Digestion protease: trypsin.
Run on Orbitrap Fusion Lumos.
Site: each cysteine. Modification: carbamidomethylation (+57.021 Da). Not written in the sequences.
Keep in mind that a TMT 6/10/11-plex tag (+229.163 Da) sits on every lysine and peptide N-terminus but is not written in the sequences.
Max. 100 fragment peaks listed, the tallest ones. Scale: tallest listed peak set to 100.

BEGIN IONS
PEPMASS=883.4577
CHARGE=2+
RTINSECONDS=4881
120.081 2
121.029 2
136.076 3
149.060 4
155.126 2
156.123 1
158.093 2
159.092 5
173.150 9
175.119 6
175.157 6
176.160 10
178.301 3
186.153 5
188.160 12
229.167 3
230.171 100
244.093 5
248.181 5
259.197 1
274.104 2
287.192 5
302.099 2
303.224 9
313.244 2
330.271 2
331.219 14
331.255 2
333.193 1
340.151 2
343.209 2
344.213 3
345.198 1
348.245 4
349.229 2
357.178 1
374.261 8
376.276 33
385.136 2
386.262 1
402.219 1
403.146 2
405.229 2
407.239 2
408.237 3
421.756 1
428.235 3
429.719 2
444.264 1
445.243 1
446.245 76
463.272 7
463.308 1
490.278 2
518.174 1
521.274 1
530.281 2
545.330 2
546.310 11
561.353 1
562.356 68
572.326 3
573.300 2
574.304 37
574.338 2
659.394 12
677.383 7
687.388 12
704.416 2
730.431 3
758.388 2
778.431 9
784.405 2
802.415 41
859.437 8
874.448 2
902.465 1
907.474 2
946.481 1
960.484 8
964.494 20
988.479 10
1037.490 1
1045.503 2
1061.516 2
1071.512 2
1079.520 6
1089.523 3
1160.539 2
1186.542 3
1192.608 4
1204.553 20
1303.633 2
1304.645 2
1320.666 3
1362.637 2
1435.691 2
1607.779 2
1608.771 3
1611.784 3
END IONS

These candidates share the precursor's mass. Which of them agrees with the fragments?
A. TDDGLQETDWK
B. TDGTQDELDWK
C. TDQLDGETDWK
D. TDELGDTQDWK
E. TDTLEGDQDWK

The peptide is TDQLDGETDWK (C). Matches among the b and y ions: 13 for A, 9 for B, 19 for C, 9 for D and 9 for E.

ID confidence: confident
Labelled peaks: 159.092 imm. W, 230.171 cleaved tag, 244.093 internal DQ, 302.099 internal DGE, 303.224 a1, 331.219 b1, 357.178 internal DQL, 376.276 y1, 403.146 internal DGET, 428.235 b2-H2O, 446.245 b2, 545.330 y2-NH3, 546.310 a3, 562.356 y2, 574.304 b3, 659.394 a4, 677.383 y3, 687.388 b4, 778.431 y4, 784.405 b5-H2O, 802.415 b5, 859.437 b6, 874.448 prec-H2O(2+), 907.474 y5, 946.481 y6-H2O, 960.484 a7, 964.494 y6, 988.479 b7, 1061.516 y7-H2O, 1071.512 b8-H2O, 1079.520 y7, 1089.523 b8, 1186.542 b9-H2O, 1192.608 y8, 1204.553 b9, 1303.633 y9-NH3, 1304.645 y9-NH3 iso1, 1320.666 y9, 1435.691 y10